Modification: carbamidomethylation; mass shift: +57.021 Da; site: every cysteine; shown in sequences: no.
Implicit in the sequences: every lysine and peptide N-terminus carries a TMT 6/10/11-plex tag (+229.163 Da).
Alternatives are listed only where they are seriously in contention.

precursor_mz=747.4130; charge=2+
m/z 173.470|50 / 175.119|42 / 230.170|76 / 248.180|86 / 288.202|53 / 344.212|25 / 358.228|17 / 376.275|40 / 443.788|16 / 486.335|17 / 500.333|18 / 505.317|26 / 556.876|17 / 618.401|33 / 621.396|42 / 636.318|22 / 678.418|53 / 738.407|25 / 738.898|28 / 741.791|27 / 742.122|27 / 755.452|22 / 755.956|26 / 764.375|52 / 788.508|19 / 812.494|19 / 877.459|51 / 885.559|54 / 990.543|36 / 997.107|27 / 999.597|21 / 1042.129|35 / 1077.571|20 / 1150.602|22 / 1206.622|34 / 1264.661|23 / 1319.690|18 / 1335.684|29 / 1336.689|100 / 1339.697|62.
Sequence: NYEQLLSELR
Match probability: 99%
Alternative assignments: none
Elemental formula: C63[13C]4H109N16[15N]O21
Calculated monoisotopic mass: 1492.8088 Da
Explained intensity: 36%
Cleavages seen: 8 of 9
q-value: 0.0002
Protein: AP complex subunit beta (CTHT_0019150, G0S302)
Residues: 353-362
Fragment assignments: y1 175.119 | cleaved tag 230.170 | y2 288.202 | b1 344.212 | b3 636.318 | precursor-H2O 2+ 738.407 | precursor-NH3 2+ 738.898 | b4 764.375 | b5 877.459 | b6 990.543 | b7 1077.571 | y9 1150.602 | b8 1206.622 | b9 1319.690

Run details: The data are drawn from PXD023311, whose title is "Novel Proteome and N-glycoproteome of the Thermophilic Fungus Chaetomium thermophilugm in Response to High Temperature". organism=Thermochaetoides thermophila. The sample: strain: CGMCC 3.17990; material: mycelium; medium: CCM medium; time: 3 days growth; temperature: 30, 50 and 55 °C mixed in one TMT set; fraction: 3. Protease: trypsin. Instrument: Q Exactive Plus; fragmentation: HCD.